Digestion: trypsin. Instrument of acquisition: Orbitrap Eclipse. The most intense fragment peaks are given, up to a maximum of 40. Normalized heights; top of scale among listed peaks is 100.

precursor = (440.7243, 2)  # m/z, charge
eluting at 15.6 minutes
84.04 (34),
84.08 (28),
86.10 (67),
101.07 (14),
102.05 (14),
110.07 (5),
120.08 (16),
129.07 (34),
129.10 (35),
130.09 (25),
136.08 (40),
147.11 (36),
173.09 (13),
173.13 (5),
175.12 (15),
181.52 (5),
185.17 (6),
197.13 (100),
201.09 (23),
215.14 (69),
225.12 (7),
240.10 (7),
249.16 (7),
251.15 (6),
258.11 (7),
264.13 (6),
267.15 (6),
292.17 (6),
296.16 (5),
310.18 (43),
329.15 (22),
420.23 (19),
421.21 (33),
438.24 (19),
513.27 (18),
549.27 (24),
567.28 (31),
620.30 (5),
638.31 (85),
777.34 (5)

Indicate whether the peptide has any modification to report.
No, nothing to report.

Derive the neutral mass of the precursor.
Mass (neutral) 879.434 Da, computed as (m/z − 1.00728) × 2.

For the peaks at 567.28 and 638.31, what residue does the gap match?
Peak-to-peak difference 71.03; matches alanine (A), residue mass 71.04.

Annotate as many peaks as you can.
638.31 y5
215.14 a2
86.10 immonium L/I
310.18 y2
136.08 immonium Y
147.11 y1
129.10 y1-H2O
84.04 immonium E-H2O
421.21 y3-NH3
567.28 y4
84.08 immonium K-NH3
130.09 y1-NH3
549.27 y4-H2O
201.09 AE internal
329.15 AEQ internal
438.24 y3
420.23 y3-H2O
101.07 immonium Q
102.05 a1
173.09 AE-CO internal
258.11 EQ internal
240.10 EQ-H2O internal
225.12 b2-H2O
292.17 y2-H2O
620.30 y5-H2O
296.16 b3-H2O

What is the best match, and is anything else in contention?
- EIAEQYK: high, 99%